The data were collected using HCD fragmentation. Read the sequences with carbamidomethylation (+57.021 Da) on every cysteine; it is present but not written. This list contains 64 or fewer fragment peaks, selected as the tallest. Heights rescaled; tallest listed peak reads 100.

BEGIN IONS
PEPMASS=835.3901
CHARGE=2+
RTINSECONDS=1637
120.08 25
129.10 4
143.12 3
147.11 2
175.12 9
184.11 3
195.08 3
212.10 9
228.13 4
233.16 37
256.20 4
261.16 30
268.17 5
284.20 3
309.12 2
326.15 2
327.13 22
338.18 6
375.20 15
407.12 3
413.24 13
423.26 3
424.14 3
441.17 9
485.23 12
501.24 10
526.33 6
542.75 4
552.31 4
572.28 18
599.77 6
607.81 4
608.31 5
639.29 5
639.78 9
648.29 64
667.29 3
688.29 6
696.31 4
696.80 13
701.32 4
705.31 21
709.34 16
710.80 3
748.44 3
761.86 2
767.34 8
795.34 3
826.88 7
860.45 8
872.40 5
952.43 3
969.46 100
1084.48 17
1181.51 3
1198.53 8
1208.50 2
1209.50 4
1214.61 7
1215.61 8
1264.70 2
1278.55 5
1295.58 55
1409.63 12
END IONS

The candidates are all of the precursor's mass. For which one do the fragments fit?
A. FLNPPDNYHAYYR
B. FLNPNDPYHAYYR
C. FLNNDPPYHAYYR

Answer: B (FLNPNDPYHAYYR). For the b and y ions, the match counts are 15 for A, 20 for B and 16 for C.

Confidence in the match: very strong, 99%
Peak assignments:
175.12 y1
338.18 y2
501.24 y3
572.28 y4
709.34 y5
872.40 y6
969.46 y7
485.23 y7++
1084.48 y8
542.75 y8++
1198.53 y9
599.77 y9++
1295.58 y10
648.29 y10++
1409.63 y11
705.31 y11++
761.86 y12++
261.16 b2
375.20 b3
701.32 b6
952.43 y7-NH3
1181.51 y9-NH3
1278.55 y10-NH3
639.29 y10-H2O++
639.78 y10-NH3++
696.31 y11-H2O++
696.80 y11-NH3++
233.16 a2
826.88 precursor-NH3++
184.11 int. NP-CO
212.10 int. NP
228.13 int. LN
326.15 int. NPN
327.13 int. PND
441.17 int. NPND
795.34 int. PYHAYY
120.08 immonium F